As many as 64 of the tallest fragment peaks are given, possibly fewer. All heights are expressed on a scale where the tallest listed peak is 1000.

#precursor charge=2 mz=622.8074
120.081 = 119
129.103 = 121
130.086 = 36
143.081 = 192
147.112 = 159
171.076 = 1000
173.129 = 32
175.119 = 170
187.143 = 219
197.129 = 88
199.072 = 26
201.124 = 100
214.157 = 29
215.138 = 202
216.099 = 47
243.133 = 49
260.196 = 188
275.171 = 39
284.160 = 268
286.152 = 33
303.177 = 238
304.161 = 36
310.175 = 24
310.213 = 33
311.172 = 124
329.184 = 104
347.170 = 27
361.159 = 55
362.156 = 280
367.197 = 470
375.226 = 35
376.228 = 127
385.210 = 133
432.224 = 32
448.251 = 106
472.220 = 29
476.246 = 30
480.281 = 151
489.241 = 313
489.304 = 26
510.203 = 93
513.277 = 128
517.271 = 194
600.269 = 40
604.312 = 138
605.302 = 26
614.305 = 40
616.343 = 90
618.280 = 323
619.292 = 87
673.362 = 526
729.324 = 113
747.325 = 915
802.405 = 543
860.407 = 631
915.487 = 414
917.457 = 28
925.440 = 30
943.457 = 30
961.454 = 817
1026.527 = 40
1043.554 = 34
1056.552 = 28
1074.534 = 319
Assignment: [+42.0106]-QITIEEGEQR
Confidence: 99%
Chemical formula: C51H85N15O21
Monoisotopic mass: 1243.6044 Da
Explained intensity: 59%
Cleavages seen: 9 of 9
Precursor neutral mass: 1243.600 Da
Order not fixed by the main ion series: none
Interpreted peaks:
120.081 = 119 = ?
129.103 = 121 = ?
130.086 = 36 = ?
143.081 = 192 = a1
147.112 = 159 = ?
171.076 = 1000 = b1
173.129 = 32 = ?
175.119 = 170 = y1
187.143 = 219 = int(IT-CO)
197.129 = 88 = int(IT-H2O)
199.072 = 26 = ?
201.124 = 100 = ?
214.157 = 29 = ?
215.138 = 202 = int(IT)
216.099 = 47 = ?
243.133 = 49 = int(IE)
260.196 = 188 = ?
275.171 = 39 = ?
284.160 = 268 = b2
286.152 = 33 = y2-NH3
303.177 = 238 = y2
304.161 = 36 = ?
310.175 = 24 = ?
310.213 = 33 = ?
311.172 = 124 = ?
329.184 = 104 = ?
347.170 = 27 = ?
361.159 = 55 = ?
362.156 = 280 = ?
367.197 = 470 = b3-H2O
375.226 = 35 = ?
376.228 = 127 = ?
385.210 = 133 = b3
432.224 = 32 = y3
448.251 = 106 = ?
472.220 = 29 = ?
476.246 = 30 = ?
480.281 = 151 = b4-H2O
489.241 = 313 = y4
489.304 = 26 = ?
510.203 = 93 = ?
513.277 = 128 = ?
517.271 = 194 = ?
600.269 = 40 = y5-H2O
604.312 = 138 = ?
605.302 = 26 = ?
614.305 = 40 = ?
616.343 = 90 = ?
618.280 = 323 = y5
619.292 = 87 = ?
673.362 = 526 = ?
729.324 = 113 = ?
747.325 = 915 = y6
802.405 = 543 = ?
860.407 = 631 = y7
915.487 = 414 = ?
917.457 = 28 = ?
925.440 = 30 = ?
943.457 = 30 = ?
961.454 = 817 = y8
1026.527 = 40 = ?
1043.554 = 34 = ?
1056.552 = 28 = ?
1074.534 = 319 = y9

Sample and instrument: Organism: Homo sapiens. Protease used: trypsin. The fragments were produced by HCD.